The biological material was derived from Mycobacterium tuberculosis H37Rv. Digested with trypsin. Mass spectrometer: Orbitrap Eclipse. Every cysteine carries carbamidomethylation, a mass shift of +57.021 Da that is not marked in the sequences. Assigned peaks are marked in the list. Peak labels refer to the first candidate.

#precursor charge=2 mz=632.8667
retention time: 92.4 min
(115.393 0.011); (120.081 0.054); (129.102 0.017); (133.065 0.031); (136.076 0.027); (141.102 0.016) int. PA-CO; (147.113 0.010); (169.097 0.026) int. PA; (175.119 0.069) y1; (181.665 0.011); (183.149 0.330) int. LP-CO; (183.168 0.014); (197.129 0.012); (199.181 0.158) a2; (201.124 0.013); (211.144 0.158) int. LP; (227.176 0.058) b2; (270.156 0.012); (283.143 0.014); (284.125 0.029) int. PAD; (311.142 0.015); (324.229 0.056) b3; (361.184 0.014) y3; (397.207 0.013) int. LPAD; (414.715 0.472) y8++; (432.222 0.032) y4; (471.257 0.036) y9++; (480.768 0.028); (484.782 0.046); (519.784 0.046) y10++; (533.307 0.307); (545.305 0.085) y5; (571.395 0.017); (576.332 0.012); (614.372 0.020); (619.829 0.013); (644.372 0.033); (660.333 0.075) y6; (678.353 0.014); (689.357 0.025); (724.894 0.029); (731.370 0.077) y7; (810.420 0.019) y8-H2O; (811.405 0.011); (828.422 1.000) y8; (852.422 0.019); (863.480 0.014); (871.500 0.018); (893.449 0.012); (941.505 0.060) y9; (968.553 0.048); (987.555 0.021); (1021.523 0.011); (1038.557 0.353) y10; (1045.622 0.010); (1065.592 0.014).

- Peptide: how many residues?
  A total of 12 residues.

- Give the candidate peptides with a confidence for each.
  LLPLPADLAGER
Estimated confidence: 99%